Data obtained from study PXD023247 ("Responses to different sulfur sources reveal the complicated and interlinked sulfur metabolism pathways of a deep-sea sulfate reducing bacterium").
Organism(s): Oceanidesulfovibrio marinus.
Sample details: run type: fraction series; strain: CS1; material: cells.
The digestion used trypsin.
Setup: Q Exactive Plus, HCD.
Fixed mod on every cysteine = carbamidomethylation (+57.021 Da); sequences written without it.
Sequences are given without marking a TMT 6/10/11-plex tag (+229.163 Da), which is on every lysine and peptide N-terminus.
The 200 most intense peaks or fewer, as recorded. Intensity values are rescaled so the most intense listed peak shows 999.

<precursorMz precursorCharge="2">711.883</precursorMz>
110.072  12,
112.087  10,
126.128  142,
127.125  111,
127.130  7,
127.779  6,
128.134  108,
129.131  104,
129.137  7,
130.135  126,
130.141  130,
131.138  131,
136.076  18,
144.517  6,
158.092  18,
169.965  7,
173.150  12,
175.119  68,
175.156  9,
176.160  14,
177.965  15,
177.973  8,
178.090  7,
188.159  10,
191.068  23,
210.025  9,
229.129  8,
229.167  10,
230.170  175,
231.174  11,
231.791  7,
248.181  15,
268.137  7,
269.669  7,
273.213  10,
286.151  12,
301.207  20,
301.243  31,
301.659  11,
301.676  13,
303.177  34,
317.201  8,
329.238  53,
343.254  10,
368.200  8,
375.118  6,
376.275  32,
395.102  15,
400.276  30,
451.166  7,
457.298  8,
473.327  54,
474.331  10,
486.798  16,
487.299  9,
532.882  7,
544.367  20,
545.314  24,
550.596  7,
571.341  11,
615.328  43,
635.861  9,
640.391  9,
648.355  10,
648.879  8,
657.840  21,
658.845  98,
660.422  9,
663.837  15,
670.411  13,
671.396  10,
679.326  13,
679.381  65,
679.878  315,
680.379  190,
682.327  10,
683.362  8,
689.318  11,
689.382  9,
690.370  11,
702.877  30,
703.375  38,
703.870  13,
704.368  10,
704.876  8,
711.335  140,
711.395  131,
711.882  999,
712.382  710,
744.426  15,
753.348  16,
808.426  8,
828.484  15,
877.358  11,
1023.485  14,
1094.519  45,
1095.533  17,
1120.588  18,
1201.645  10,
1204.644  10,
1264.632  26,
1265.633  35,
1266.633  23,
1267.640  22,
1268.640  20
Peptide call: VAGNVGTYEGAR
Assignment confidence: near certain, 99%
Runners-up: none found
Explained intensity: 65%; Bond coverage: 8 of 11; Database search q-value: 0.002; Protein match: Inosine-5'-monophosphate dehydrogenase (guaB, A0A6P1ZEJ9); Location: 272-283; Measured neutral mass: 1421.751 Da; Specificity: one end was not made by the enzyme
Peaks accounted for:
imm R-NH3	112.09
reporter ion	126.13
reporter ion	127.13
reporter ion	127.13
reporter ion	128.13
reporter ion	129.13
reporter ion	129.14
reporter ion	130.14
reporter ion	130.14
reporter ion	131.14
imm Y	136.08
y1-NH3	158.09
y1	175.12
y2-NH3	229.13
cleaved tag	230.17
cleaved tag 13C	231.17
y3-NH3	286.15
a1	301.24
y3	303.18
b1	329.24
b2	400.28
b3	457.30
b4	571.34
b5	670.41
prec-H2O(2+)	702.88
prec-NH3(2+)	703.38
prec-NH3(2+) 13C	703.87
prec-NH3(2+) 13C2	704.37
prec-NH3(2+) 13C3	704.88
prec(2+)	711.88
prec(2+) 13C	712.38
y7	753.35
b7	828.48
y10	1023.49
y11	1094.52
b9	1120.59